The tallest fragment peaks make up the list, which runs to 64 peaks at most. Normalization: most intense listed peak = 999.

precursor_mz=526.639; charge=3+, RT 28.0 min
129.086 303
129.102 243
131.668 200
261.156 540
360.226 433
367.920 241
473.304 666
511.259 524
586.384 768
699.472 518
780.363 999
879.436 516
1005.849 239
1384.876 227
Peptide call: ERPQPGDVILLVGGK
Conf.: 99%
Mods: none
Calculated mass: 1576.8937 Da
Share of listed intensity explained: 81%
Backbone bonds with an ion: 7 of 14
Protein match: Phosphoribosylformylglycinamidine synthase (CPZ25_008265, A0A4P9C7C1)
Position in protein: 436-450
Taxon: Eubacterium maltosivorans
Precursor neutral mass: 1576.895 Da
Peaks accounted for: y_3 261.16; y_4 360.23; y_5 473.30; y_6 586.38; y_7 699.47; b_4 511.26; b_7 780.36; b_8 879.44; y_1-H2O 129.10

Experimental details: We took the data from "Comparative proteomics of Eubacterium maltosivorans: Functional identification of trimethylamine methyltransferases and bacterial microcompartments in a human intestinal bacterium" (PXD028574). The biological material was derived from Eubacterium maltosivorans. Recorded for this sample: material: cells; medium: basal medium with 2.5 g/L peptone and 2.5 g/L yeast extract; time: late exponential phase. Digestion of the proteins employed trypsin. Note that the data were acquired on Orbitrap Exploris 480 with HCD fragmentation.